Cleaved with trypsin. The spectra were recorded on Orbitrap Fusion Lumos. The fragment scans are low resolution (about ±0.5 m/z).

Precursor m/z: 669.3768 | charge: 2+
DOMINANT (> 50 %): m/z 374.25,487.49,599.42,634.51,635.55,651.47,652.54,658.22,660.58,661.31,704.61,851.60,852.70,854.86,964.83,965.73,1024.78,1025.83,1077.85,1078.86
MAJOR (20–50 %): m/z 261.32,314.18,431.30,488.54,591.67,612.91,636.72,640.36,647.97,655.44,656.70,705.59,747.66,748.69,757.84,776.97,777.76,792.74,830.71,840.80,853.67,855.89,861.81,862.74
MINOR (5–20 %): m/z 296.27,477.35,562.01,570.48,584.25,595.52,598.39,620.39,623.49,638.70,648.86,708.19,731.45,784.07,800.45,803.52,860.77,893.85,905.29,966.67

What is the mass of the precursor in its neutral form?
Applying (m/z − 1.00728) × 2 yields 1336.739 Da.

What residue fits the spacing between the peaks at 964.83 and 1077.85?
The distance between the peaks is 113.02, which fits the residue mass of leucine or isoleucine (L/I), 113.08.

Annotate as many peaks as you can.
ion	m/z
y2 +NK	261.32
y3 +I	374.25
y4 +I	487.49
y5 +F	634.51
y6 +L	747.66
y7 +N	861.81
y8 +Y	1024.78
b3 +[Acetyl]-ASI	314.18
b4 +Y	477.35
b6 +NL	704.61
b7 +F	851.60
b8 +I	964.83
b9 +I	1077.85
b3-18	296.27
p-18(2+)	660.58
y4 13C	488.54
b6 13C	705.59
b8 13C	965.73
b9 13C	1078.86

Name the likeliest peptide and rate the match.
[Acetyl]-ASIYNLFIINK
Estimated probability: 99%

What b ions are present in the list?
b3, b4, b6, b7, b8 and b9.

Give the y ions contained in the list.
y2, y3, y4, y5, y6, y7 and y8.

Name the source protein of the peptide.
Trafficking protein particle complex subunit (SELMODRAFT_234967, D8SS72), residues 2 to 12; it is shared, with other genes numbering 1.

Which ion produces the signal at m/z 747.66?
The ion y6 accounts for m/z 747.66: the last 6 residues (LFIINK), charge 1+.